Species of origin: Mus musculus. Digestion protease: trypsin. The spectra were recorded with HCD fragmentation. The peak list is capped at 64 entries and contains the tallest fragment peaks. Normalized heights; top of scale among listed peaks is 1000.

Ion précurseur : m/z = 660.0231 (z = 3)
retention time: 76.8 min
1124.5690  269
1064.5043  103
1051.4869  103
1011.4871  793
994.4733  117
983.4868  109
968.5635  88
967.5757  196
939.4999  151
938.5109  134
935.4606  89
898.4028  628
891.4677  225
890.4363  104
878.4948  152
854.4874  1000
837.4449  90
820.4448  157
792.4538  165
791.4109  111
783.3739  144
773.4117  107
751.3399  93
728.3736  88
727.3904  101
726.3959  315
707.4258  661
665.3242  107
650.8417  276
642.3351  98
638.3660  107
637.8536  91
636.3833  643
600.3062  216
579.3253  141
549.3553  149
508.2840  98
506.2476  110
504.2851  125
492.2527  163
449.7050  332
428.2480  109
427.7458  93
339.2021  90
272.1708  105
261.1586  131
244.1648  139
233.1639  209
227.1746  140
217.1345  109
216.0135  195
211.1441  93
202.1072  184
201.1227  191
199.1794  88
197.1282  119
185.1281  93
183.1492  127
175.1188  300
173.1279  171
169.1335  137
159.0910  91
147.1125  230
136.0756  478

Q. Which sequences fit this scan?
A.
#1 FGVEHNVDIIFASFVRK, 99%

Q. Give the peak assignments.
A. 147.1125 is y1, 199.1794 is internal II-CO, 227.1746 is internal II, 233.1639 is internal IF-CO, 261.1586 is internal IF, 427.7458 is y7++, 449.7050 is b8++, 506.2476 is b9++, 549.3553 is y4, 636.3833 is y5, 707.4258 is y6, 783.3739 is b7, 854.4874 is y7, 898.4028 is b8, 967.5757 is y8, 983.4868 is a9, 994.4733 is b9-NH3, 1011.4871 is b9, 1124.5690 is b10

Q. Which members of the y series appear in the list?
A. y1, y4, y5, y6, y7 and y8.